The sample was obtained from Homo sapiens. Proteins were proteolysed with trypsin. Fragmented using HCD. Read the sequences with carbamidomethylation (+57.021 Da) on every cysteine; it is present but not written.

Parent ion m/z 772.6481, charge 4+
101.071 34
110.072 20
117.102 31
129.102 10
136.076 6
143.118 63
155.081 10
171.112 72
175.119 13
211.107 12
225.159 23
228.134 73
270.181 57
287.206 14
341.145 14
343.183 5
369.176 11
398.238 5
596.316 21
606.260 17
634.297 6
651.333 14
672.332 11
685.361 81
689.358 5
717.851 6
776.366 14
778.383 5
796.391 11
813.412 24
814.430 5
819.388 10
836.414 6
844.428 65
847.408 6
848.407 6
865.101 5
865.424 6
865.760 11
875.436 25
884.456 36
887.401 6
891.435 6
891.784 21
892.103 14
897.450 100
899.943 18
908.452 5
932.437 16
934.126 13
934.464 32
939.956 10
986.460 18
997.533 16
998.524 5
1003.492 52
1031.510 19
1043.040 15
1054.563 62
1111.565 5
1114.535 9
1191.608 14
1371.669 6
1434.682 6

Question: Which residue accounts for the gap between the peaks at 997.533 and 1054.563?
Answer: The separation is 57.030, consistent with glycine (G) at residue mass 57.021.

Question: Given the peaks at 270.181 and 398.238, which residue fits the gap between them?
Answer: The separation is 128.057, consistent with glutamine (Q) at residue mass 128.059.

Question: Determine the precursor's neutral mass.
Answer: Subtract 1.00728 from the m/z and multiply the result by 4: 3086.563 Da.

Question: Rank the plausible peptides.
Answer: GLVQPGADQHGLVQPGVDQHGLAQPGEVQR
ID confidence: high

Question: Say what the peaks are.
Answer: y26 3+ (897.450); y6 (685.361); internal VQ (228.134); b2 (171.112); y16 2+ (844.428); a2 (143.118); y10 (1054.563); b3 (270.181); b10 (1003.492); y8 (884.456); Imm-Q (101.071); y7 (813.412); y11 2+ (596.316); Imm-H (110.072); y17-NH3 2+ (899.943); b10-NH3 (986.460); internal PGADQH (606.260); y9 (997.533); y20 2+ (1043.040); y11 (1191.608); internal PGAD (341.145); y12-H2O 2+ (651.333); y1 (175.119); y7-NH3 (796.391); internal PGVD (369.176); internal PG (155.081); y13 2+ (717.851); y13 (1434.682); internal PGVDQH (634.297); y21 2+ (1111.565); y6 2+ (343.183); y25 3+ (865.101); y17 2+ (908.452); b4 (398.238)

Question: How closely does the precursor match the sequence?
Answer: The calculated m/z equals 772.6484; accordingly, the error equals -0.4 ppm.